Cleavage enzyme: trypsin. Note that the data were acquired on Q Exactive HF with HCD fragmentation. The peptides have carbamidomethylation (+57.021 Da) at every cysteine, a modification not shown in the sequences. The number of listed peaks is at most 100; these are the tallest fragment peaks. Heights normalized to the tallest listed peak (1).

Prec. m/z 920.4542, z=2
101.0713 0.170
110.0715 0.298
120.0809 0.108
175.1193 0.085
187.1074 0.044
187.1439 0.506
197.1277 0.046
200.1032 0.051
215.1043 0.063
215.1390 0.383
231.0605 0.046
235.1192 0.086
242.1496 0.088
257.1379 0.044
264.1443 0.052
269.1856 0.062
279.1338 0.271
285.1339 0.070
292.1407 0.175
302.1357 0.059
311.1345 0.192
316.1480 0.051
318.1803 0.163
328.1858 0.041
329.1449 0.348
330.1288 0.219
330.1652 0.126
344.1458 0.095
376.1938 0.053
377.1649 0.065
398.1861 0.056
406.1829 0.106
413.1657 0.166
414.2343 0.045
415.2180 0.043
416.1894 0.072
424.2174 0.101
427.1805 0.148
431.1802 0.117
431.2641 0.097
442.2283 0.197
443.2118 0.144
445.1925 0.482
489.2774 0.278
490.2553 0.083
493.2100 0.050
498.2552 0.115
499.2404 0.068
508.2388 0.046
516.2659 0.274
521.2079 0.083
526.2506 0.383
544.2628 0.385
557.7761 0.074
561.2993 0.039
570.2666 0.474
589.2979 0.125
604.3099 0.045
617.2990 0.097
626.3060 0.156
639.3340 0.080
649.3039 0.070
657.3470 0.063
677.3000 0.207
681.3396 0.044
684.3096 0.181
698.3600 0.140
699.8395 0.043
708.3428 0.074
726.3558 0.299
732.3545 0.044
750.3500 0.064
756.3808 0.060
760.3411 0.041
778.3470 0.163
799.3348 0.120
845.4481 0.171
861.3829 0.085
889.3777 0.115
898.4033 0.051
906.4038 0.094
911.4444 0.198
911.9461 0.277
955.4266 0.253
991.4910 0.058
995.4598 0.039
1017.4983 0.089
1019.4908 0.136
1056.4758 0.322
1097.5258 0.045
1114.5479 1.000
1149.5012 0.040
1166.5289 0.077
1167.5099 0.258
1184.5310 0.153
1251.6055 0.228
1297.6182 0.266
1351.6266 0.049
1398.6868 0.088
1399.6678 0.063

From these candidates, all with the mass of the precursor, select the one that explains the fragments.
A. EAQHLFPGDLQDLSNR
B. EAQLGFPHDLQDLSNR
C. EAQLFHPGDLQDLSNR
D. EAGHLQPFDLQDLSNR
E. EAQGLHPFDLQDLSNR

EAQLFHPGDLQDLSNR, labeled C. Match counts for b and y ions: 14 for A, 14 for B, 20 for C, 8 for D and 10 for E.

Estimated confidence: 0.99
What each peak is:
y(10): 1114.5479
b(3): 329.1449
b(6): 726.3558
immonium H: 110.0715
y(4): 489.2774
prec-NH3++: 911.9461
y(11): 1251.6055
prec-H2O++: 911.4444
b(4): 442.2283
b(3)-H2O: 311.1345
int. HPG: 292.1407
y(7): 845.4481
immonium Q: 101.0713
y(11)++: 626.3060
a(6): 698.3600
b(5): 589.2979
immonium F: 120.0809
b(4)-H2O: 424.2174
y(11)-H2O++: 617.2990
y(9): 1017.4983
y(12): 1398.6868
y(1): 175.1193
y(10)++: 557.7761
b(6)-H2O: 708.3428
y(13)++: 756.3808
y(3): 376.1938
int. DLS: 316.1480
b(12): 1351.6266
y(5): 604.3099
a(4): 414.2343
y(10)-NH3: 1097.5258
y(6): 732.3545
y(12)++: 699.8395
b(9): 995.4598
a(5): 561.2993